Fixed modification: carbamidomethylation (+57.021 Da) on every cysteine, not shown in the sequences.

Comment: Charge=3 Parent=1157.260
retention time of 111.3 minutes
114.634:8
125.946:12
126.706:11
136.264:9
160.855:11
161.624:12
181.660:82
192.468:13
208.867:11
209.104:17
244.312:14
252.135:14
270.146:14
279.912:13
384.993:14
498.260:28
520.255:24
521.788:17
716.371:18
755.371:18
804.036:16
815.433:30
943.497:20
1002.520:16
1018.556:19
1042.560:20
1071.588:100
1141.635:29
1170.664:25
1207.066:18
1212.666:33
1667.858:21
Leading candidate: HAPDVPVVQVVAGEDTGMPATVEVPVACVLDVAK
P(correct): 90%
Monoisotopic mass: 3468.7633 Da
Explained intensity: 51%
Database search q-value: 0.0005
Protein: UDP-N-acetylmuramoylalanine--D-glutamate ligase (murD, P9WJL5)
Position in protein: 402-435
Taxon: Mycobacterium tuberculosis
Stretches of unproven order: H1-A2, P3-V5, P6-V7, G13-E23, P25-K34
What each peak is: 1071.588 [y(10)] | 1212.666 [b(12)] | 815.433 [b(8)] | 1141.635 [b(11)] | 1170.664 [y(11)] | 520.255 [b(5)] | 1042.560 [b(10)] | 943.497 [b(9)] | 716.371 [b(7)] | 521.788 [b(10)(2+)] | 209.104 [b(2)] | 270.146 [internal-PAT] | 252.135 [internal-PAT-H2O]

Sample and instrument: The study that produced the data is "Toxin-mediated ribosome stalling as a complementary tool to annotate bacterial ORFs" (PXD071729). Sample: Mycobacterium tuberculosis H37Rv. Enzymatic digestion was performed using trypsin. MS used: Orbitrap Eclipse.